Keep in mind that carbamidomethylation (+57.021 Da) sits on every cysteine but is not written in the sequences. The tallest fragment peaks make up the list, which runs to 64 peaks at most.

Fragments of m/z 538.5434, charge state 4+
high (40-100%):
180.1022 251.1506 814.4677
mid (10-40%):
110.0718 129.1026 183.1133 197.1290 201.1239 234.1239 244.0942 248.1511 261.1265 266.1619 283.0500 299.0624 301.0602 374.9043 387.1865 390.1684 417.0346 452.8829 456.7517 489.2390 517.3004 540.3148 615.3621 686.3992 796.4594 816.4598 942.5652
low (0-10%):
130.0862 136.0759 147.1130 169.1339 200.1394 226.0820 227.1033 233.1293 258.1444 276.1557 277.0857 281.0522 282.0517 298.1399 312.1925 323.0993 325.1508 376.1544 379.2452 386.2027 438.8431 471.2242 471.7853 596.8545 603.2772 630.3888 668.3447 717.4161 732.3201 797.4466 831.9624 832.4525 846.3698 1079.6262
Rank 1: LM(ox)EVNENILHKPSILQEK, very strong, 99%
Monoisotopic mass: 2150.1405 Da | Bond coverage: 15 of 17 | Protein's organism: Homo sapiens
Annotated peaks: 147.1130: y1, 276.1557: y2, 517.3004: y4, 630.3888: y5, 717.4161: y6, 814.4677: y7, 942.5652: y8, 471.7853: y8++, 1079.6262: y9, 540.3148: y9++, 596.8545: y10++, 831.9624: y14++, 261.1265: b2, 390.1684: b3, 489.2390: b4, 603.2772: b5, 732.3201: b6, 846.3698: b7, 129.1026: y1-H2O, 130.0862: y1-NH3, 258.1444: y2-H2O, 386.2027: y3-H2O, 387.1865: y3-NH3, 796.4594: y7-H2O, 797.4466: y7-NH3, 197.1290: b2-CH4SO, 471.2242: b4-H2O, 233.1293: a2, 183.1133: int(SI-H2O), 201.1239: int(SI), 226.0820: int(NE-H2O), 244.0942: int(NE), 251.1506: int(LH), 266.1619: int(HK), 277.0857: int(M(ox)E), 376.1544: int(M(ox)EV), 379.2452: int(LHK), 110.0718: immonium H

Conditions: The sample analysed here came from Homo sapiens. For digestion, trypsin was used. Ions fragmented via HCD.